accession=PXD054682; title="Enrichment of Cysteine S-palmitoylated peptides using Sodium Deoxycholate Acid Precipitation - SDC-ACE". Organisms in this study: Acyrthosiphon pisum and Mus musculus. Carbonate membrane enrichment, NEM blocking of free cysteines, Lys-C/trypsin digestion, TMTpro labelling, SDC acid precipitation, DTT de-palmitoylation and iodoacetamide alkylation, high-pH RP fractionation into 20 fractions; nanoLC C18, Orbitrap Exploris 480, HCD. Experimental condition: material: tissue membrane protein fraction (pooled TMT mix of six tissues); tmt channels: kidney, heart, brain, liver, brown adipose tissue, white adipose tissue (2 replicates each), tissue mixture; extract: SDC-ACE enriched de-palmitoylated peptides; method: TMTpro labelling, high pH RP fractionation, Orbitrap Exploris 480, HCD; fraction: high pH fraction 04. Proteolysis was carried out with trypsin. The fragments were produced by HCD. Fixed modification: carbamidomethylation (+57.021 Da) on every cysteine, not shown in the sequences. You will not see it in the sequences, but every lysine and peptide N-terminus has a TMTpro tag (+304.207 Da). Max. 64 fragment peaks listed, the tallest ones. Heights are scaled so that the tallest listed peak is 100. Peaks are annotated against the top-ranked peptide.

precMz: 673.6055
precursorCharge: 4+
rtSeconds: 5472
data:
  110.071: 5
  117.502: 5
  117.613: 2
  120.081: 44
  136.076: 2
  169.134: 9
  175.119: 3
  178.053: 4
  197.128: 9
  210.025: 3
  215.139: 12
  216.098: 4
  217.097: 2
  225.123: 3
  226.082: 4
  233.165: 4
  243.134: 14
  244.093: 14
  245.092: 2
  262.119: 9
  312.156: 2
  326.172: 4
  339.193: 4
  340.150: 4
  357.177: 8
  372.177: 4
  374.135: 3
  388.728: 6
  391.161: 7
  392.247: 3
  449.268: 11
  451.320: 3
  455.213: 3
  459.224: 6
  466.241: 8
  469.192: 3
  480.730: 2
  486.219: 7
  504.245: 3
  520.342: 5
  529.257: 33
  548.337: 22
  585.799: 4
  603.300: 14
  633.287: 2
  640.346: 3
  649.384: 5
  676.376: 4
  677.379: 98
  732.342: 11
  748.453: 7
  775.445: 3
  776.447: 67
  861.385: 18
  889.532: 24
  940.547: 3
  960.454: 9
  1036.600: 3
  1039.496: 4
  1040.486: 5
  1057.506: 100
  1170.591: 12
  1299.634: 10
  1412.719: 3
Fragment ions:
- 175.12: y1
- 466.24: y4
- 603.30: y5
- 732.34: y6
- 861.39: y7
- 960.45: y8
- 480.73: y8(2+)
- 1057.51: y9
- 529.26: y9(2+)
- 1170.59: y10
- 585.80: y10(2+)
- 1299.63: y11
- 1412.72: y12
- 392.25: b1
- 449.27: b2
- 548.34: b3
- 677.38: b4
- 776.45: b5
- 889.53: b6
- 1036.60: b7
- 1039.50: y9-H2O
- 1040.49: y9-NH3
- 520.34: a3
- 649.38: a4
- 748.45: a5
- 169.13: int. PV-CO
- 197.13: int. PV
- 215.14: int. EL-CO
- 216.10: int. NE-CO
- 225.12: int. EL-H2O
- 226.08: int. NE-H2O
- 243.13: int. EL
- 244.09: int. NE
- 262.12: int. FN
- 326.17: int. PVE
- 357.18: int. NEL
- 372.18: int. ELE
- 391.16: int. FNE
- 455.21: int. PVEE
- 486.22: int. NELE
- 504.25: int. LFNE
- 110.07: Imm-H
- 120.08: Imm-F
Top hit: SGVEVLFNELEIPVEEHSFGR (secure, 99%)
PTMs: only the fixed ones; Calculated monoisotopic mass: 2690.3876 Da; Mass error: +2.0 ppm; Bonds covered: 17 of 20; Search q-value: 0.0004; Taxon: Mus musculus; Residues the ladder does not order: N8-E9, S18-G20